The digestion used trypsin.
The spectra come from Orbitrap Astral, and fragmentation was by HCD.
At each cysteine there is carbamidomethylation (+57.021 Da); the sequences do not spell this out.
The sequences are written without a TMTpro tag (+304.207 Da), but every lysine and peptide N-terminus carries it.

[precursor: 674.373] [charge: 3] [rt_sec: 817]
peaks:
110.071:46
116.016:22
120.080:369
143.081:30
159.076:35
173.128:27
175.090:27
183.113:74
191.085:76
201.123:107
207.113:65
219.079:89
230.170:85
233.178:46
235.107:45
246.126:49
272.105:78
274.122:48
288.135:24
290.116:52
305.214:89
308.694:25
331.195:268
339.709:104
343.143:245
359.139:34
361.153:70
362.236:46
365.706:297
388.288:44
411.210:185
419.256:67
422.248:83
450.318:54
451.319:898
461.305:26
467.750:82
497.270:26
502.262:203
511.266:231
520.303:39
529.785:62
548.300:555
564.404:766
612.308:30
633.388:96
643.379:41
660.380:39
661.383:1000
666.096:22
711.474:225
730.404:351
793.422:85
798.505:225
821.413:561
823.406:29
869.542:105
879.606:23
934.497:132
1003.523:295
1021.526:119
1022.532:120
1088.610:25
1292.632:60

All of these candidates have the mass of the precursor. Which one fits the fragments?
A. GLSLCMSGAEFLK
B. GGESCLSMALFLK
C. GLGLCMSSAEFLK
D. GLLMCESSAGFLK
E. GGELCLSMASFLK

E, namely GGELCLSMASFLK. Ion matches (b and y): 4 for A, 6 for B, 4 for C, 4 for D and 12 for E.

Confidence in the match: near certain
Annotated peaks:
  451.319 y1
  564.404 y2
  711.474 y3
  798.505 y4
  869.542 y5
  362.236 b1
  419.256 b2
  548.300 b3
  661.383 b4
  821.413 b5
  934.497 b6
  1021.526 b7
  793.422 y11-NH3²⁺
  643.379 b4-H2O
  1003.523 b7-H2O
  1292.632 b10-H2O
  520.303 a3
  633.388 a4
  159.076 internal AS
  173.128 internal LS-CO
  183.113 internal LS-H2O
  191.085 internal SM-CO
  201.123 internal LS
  207.113 internal SF-CO
  219.079 internal SM
  235.107 internal SF
  246.126 internal LC-CO
  272.105 internal SMA-H2O
  274.122 internal LC
  290.116 internal SMA
  343.143 internal CLS-H2O
  361.153 internal CLS
  120.080 imm(F)
  305.214 tag ion
  1022.532 b7 isotope